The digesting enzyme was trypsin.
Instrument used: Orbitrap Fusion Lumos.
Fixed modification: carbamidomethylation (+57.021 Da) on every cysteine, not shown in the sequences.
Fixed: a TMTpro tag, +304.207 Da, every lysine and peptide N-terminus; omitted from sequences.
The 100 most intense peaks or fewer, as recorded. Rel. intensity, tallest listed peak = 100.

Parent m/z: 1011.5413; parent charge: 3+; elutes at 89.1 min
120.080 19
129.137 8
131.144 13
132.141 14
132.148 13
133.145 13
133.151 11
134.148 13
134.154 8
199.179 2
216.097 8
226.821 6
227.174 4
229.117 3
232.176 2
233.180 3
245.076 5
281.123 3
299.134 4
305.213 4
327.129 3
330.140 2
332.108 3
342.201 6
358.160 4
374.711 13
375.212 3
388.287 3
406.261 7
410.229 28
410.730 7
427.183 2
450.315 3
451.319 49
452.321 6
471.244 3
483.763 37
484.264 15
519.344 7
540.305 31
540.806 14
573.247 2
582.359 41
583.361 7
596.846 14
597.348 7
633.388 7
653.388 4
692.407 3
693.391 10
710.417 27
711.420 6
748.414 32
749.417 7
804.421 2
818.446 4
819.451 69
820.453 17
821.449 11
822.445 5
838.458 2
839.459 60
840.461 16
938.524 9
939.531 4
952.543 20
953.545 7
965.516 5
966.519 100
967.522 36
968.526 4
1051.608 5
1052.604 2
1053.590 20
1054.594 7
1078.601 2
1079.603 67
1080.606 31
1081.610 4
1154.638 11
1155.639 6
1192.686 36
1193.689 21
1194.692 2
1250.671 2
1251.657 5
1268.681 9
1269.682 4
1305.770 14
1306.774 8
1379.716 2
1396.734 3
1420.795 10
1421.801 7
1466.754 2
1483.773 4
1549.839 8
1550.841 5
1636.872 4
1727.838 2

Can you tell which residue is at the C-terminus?
That is lysine (K).

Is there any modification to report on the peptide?
No.

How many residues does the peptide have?
It contains 21 residues.

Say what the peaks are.
966.519 is b6, 819.451 is b5, 1079.603 is b7, 839.459 is y4, 451.319 is y1, 582.359 is y2, 1192.686 is b8, 967.522 is b6 13C, 748.414 is b4, 1080.606 is b7 13C, 710.417 is y3, 1193.689 is b8 13C, 1053.590 is y6, 952.543 is y5, 120.080 is immonium F, 820.453 is b5 13C, 840.461 is y4 13C, 132.141 is reporter ion, 1305.770 is b9, 133.145 is reporter ion, 134.148 is reporter ion, 132.148 is reporter ion, 131.144 is reporter ion, 133.151 is reporter ion, 1154.638 is y7, 821.449 is y4-H2O, 1420.795 is b10, 693.391 is y3-NH3, 1268.681 is y8, 938.524 is a6, 216.097 is internal SQ, 129.137 is reporter ion, 1549.839 is b11, 134.154 is reporter ion, 1306.774 is b9 13C, 583.361 is y2 13C, 1054.594 is y6 13C, 749.417 is b4 13C, 953.545 is y5 13C, 633.388 is b3, 1421.801 is b10 13C, 519.344 is b2, 406.261 is b1, 711.420 is y3 13C, 342.201 is internal ILD, 452.321 is y1 13C, 1155.639 is y7 13C, 1550.841 is b11 13C, 1251.657 is y8-NH3, 245.076 is internal DE, 1051.608 is a7, 305.213 is intact tag, 1269.682 is y8 13C, 358.160 is internal LDE, 968.526 is b6 13C2, 1483.773 is y10, 227.174 is internal II, 1081.610 is b7 13C2, 1636.872 is b12, 939.531 is a6 13C, 229.117 is internal LD, 692.407 is y3-H2O, 332.108 is internal DES, 1396.734 is y9, 471.244 is internal ILDE, 1052.604 is a7 13C, 1727.838 is y12, 1250.671 is y8-H2O, 330.140 is internal SQN, 1379.716 is y9-NH3, 1194.692 is b8 13C2, 199.179 is internal II-CO, 1466.754 is y10-NH3

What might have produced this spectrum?
TLNDAFIILDESQNTTIEQMK
Conf.: very strong, 99%